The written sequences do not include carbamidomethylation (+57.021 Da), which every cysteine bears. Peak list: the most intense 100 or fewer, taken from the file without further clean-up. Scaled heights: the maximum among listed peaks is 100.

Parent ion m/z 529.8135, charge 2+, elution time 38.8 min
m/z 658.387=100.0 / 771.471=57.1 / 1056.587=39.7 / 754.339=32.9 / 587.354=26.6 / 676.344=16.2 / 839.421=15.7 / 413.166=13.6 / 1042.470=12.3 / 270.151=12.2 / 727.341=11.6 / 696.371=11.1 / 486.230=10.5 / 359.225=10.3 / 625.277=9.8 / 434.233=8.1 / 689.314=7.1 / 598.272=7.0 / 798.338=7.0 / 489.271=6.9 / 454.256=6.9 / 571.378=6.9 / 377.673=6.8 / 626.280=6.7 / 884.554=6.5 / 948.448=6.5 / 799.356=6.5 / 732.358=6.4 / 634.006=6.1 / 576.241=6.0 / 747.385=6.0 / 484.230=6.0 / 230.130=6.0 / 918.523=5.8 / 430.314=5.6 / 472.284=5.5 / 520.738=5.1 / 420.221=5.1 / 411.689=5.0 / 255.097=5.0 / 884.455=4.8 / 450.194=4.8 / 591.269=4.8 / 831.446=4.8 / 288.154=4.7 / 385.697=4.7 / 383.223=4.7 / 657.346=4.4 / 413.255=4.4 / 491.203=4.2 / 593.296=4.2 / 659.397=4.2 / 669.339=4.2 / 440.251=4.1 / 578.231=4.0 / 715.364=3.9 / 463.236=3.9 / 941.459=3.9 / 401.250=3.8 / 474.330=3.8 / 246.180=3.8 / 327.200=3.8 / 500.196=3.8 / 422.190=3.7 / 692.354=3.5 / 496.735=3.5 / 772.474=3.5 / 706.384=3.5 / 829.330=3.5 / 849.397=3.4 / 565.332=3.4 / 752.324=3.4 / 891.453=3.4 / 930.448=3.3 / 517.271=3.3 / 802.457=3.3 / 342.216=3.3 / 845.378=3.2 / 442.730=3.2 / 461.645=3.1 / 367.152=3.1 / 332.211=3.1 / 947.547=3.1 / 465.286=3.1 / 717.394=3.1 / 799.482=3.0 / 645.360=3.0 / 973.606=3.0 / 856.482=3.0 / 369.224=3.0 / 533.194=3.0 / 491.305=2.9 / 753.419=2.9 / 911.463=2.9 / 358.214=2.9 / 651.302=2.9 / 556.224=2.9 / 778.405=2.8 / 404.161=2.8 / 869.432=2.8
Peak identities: b3 = 288.15, y3-NH3 = 342.22, b4-H2O = 383.22, y5 = 587.35, y6 = 658.39, b8-H2O = 753.42, y7 = 771.47, y7 isotope = 772.47, y8 = 884.55
Putative peptide: SSLLAVEALR, probability 0.90
Chemical formula: C46H83N13O15
Monoisotopic mass: 1057.6132 Da
Error: -0.7 ppm
Intensity explained: 28%
Backbone bonds with an ion: 4 of 9
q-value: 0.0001
Protein match: Orotate phosphoribosyltransferase (pyrE, A5FGN8)
Species: Flavobacterium johnsoniae
Neutral mass: 1057.612 Da
Residues the ladder does not order: V6-R10

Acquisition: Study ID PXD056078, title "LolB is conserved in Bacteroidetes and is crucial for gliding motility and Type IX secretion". Taxon: Flavobacterium johnsoniae. Proteolysis was carried out with trypsin. Instrument of acquisition: timsTOF Pro.